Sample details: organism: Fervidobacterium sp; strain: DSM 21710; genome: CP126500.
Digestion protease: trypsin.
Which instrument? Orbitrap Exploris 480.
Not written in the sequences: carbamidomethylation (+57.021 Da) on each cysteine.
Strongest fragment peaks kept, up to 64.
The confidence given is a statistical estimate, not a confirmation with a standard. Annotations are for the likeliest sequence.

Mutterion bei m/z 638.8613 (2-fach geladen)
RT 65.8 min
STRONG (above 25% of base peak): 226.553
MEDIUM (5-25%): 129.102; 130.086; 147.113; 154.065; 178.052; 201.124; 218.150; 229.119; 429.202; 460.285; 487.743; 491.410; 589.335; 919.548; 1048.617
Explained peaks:
* 147.113 = y1
* 218.150 = y2
* 460.285 = y4
* 919.548 = y8
* 1048.617 = y9
* 589.335 = y10^2
* 229.119 = b2
* 429.202 = b4
* 129.102 = y1-H2O
* 130.086 = y1-NH3
* 201.124 = a2
Best match: VEEAIKFIEAK 0.99
Formula: C59H97N13O18
Monoisotopic mass: 1275.7075 Da
Error: +0.5 ppm
Matched intensity: 53%
Bonds covered: 7 of 10
Order taken from the database: I5-F7, I8-E9